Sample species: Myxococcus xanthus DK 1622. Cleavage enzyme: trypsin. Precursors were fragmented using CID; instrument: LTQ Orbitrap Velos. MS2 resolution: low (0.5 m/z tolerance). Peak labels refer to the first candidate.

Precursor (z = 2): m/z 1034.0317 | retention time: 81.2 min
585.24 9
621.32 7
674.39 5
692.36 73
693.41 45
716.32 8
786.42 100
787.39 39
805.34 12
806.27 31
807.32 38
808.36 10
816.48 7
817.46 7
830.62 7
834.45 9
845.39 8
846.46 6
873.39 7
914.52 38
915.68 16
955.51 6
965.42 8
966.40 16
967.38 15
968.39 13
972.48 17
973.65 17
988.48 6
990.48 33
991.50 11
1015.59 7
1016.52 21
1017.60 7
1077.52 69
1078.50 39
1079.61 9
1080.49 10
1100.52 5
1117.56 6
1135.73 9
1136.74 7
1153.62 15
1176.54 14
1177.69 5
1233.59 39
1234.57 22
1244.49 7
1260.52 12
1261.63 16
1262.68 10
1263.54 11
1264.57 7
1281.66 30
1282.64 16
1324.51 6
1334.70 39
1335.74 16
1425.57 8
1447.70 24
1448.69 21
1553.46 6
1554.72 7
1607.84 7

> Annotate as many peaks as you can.
786.42 -> y7; 914.52 -> y8; 1077.52 -> y9; 1176.54 -> y10; 1233.59 -> y11; 1334.70 -> y12; 1447.70 -> y13; 834.45 -> b8; 1153.62 -> b11; 1281.66 -> b12; 1607.84 -> b15; 716.32 -> b7-NH3; 816.48 -> b8-H2O; 873.39 -> b9-H2O; 972.48 -> b10-H2O; 990.48 -> b10 or y18^2; 787.39 -> y7 13C; 915.68 -> y8 13C; 1078.50 -> y9 13C; 1177.69 -> y10 13C; 1234.57 -> y11 13C; 1282.64 -> b12 13C; 1335.74 -> y12 13C; 1448.69 -> y13 13C

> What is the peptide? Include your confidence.
STAFNVLTGVYQPTQGEVR (confidence 99%)